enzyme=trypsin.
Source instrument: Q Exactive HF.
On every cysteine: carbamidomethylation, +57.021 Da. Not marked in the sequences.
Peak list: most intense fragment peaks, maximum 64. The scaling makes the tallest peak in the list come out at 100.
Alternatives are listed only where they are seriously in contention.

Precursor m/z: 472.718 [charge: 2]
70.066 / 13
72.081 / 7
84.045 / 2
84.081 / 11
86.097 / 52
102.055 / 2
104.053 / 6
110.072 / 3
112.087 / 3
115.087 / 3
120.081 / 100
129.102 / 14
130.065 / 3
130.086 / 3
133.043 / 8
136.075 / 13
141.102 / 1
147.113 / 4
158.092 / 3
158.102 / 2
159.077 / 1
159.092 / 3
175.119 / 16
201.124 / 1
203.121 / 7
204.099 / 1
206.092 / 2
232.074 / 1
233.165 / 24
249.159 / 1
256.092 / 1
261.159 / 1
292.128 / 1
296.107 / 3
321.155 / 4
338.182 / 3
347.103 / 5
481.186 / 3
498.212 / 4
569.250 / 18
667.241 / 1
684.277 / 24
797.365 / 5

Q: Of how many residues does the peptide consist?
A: Residue count: 7.

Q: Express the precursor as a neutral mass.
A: Neutral mass: 943.421 Da; formula: (m/z − 1.00728) × 2.

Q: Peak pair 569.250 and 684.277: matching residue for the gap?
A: The spacing comes out at 115.027. That corresponds to aspartate (D), residue mass 115.027.

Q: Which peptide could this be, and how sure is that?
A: FLDACYR
Confidence: secure

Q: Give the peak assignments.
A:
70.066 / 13 ?
72.081 / 7 ?
84.045 / 2 ?
84.081 / 11 ?
86.097 / 52 immonium L/I
102.055 / 2 ?
104.053 / 6 ?
110.072 / 3 ?
112.087 / 3 immonium R-NH3
115.087 / 3 ?
120.081 / 100 immonium F
129.102 / 14 ?
130.065 / 3 ?
130.086 / 3 ?
133.043 / 8 immonium C(cam)
136.075 / 13 immonium Y
141.102 / 1 ?
147.113 / 4 ?
158.092 / 3 y1-NH3
158.102 / 2 ?
159.077 / 1 ?
159.092 / 3 ?
175.119 / 16 y1
201.124 / 1 ?
203.121 / 7 ?
204.099 / 1 ?
206.092 / 2 ?
232.074 / 1 AC internal
233.165 / 24 a2
249.159 / 1 ?
256.092 / 1 ?
261.159 / 1 b2
292.128 / 1 ?
296.107 / 3 ?
321.155 / 4 y2-NH3
338.182 / 3 y2
347.103 / 5 DAC internal
481.186 / 3 y3-NH3
498.212 / 4 y3
569.250 / 18 y4
667.241 / 1 ?
684.277 / 24 y5
797.365 / 5 y6